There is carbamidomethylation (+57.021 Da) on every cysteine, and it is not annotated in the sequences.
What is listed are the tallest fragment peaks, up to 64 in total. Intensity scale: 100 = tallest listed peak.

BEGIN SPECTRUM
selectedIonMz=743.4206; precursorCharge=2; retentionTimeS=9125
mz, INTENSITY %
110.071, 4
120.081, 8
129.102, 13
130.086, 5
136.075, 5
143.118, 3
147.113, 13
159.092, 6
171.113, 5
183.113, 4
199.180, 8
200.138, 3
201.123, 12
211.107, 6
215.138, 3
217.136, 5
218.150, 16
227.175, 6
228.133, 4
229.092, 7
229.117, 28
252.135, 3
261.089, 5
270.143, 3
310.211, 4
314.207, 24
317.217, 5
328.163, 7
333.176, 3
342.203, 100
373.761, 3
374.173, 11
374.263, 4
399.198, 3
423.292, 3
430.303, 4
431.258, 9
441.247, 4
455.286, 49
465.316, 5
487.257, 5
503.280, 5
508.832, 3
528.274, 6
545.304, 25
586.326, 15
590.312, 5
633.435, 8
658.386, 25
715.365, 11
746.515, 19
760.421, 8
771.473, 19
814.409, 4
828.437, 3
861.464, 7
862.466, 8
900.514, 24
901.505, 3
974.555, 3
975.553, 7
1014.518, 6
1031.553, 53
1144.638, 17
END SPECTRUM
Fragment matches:
147.113,y1 +K
218.150,y2 +A
317.217,y3 +V
431.258,y4 +N
545.304,y5 +N
658.386,y6 +I
771.473,y7 +L
900.514,y8 +E
1031.553,y9 +M
1144.638,y10 +I
229.117,b2 +(fo)-TV
342.203,b3 +L
455.286,b4 +I
586.326,b5 +M
715.365,b6 +E
129.102,y1-H2O
130.086,y1-NH3
200.138,y2-H2O
528.274,y5-NH3
1014.518,y9-NH3
211.107,b2-H2O
201.123,a2
314.207,a3
143.118,internal-VA-CO
171.113,internal-VA
199.180,internal-LI-CO
227.175,internal-LI
228.133,internal-IN
229.092,internal-NN
261.089,internal-ME
328.163,internal-NNV
374.173,internal-IME
399.198,internal-NNVA
441.247,internal-INNV
487.257,internal-LIME
Top hit: (fo)-TVLIMELINNVAK (confidence 0.90)
Monoisotopic mass: 1484.8273 Da
Precursor mass error: -0.4 ppm
Share of listed intensity explained: 79%
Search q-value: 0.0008
Protein match: ATP synthase F(1) complex catalytic subunit beta, mitochondrial (Atp5f1b, P56480)
Protein positions: 213-225
Organism: Mus musculus
Neutral mass: 1484.827 Da
Residues whose order the peaks leave open: T1-V2

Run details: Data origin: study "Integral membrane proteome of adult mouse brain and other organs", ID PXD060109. The sample material stems from Mus musculus. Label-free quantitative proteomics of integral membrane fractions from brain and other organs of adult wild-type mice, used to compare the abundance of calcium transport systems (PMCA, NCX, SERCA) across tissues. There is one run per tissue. Sample details: genotype: wild type; material: forebrain; extract: integral membrane fraction (carbonate-extracted); time: adult. Proteolysis: trypsin.